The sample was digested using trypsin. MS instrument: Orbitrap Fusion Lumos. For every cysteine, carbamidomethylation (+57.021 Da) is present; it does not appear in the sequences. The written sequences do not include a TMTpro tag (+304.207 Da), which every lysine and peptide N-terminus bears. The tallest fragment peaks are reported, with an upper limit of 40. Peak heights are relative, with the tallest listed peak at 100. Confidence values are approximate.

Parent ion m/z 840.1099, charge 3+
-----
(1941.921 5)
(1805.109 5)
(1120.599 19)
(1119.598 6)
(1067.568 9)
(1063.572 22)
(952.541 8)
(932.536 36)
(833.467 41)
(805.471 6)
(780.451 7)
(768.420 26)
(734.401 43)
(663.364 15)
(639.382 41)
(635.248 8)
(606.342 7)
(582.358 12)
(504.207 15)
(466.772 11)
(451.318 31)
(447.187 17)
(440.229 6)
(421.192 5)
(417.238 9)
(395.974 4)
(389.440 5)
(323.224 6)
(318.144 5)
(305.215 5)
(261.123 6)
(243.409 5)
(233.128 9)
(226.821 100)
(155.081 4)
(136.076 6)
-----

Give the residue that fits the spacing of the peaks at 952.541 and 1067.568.
The step is 115.027; aspartate (D) has residue mass 115.027 and matches it.

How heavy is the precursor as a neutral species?
The m/z less the proton mass (1.00728), all multiplied by 3, is 2517.308 Da.

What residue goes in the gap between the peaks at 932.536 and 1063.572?
The peaks are 131.036 apart, matching methionine (M) with residue mass 131.040.

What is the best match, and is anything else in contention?
DSVGAVVMGPYADLAEGMK
Conf.: confident
Other candidates: -

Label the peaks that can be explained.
{"Imm-Y": 136.076, "internal GP": 155.081, "internal PY-CO": 233.128, "internal PY": 261.123, "whole tag": 305.215, "internal GPY": 318.144, "internal PYAD": 447.187, "y_1": 451.318, "y_2": 582.358, "b_3": 606.342, "y_3": 639.382, "b_4": 663.364, "b_5": 734.401, "y_4": 768.420, "a_6": 805.471, "b_6": 833.467, "b_7": 932.536, "y_6": 952.541, "b_8": 1063.572, "y_7": 1067.568, "b_9": 1120.599}

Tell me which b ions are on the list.
b3, b4, b5, b6, b7, b8 and b9.